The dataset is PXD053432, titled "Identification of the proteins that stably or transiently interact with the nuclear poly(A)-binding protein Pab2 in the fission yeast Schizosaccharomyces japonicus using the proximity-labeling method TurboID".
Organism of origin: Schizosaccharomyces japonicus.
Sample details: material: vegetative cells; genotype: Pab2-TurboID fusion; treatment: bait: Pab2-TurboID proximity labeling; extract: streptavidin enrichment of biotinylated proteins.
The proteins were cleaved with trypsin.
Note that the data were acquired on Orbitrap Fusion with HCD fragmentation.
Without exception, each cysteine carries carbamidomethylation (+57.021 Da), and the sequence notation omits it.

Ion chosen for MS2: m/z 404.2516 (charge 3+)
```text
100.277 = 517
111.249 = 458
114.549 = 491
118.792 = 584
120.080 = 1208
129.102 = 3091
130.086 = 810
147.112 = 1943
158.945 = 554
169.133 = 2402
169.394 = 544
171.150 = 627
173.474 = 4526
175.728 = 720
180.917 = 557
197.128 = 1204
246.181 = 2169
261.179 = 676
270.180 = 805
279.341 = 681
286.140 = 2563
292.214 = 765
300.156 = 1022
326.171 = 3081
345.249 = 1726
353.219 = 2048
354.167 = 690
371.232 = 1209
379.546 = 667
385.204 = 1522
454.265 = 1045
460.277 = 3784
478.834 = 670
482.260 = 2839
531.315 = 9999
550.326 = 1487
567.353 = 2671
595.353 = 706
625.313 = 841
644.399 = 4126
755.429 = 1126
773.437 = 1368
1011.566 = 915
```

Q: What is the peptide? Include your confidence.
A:
1. LKPVEIADVVK	99%

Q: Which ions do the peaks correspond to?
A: 147.112 y_1; 246.181 y_2; 345.249 y_3; 460.277 y_4; 531.315 y_5; 644.399 y_6; 773.437 y_7; 567.353 b_5; 129.102 y_1-H2O; 130.086 y_1-NH3; 755.429 y_7-H2O; 550.326 b_5-NH3; 169.133 internal PV-CO; 197.128 internal PV; 286.140 internal ADV; 300.156 internal IAD; 326.171 internal PVE; 454.265 internal KPVE

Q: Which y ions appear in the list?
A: y1, y2, y3, y4, y5, y6 and y7.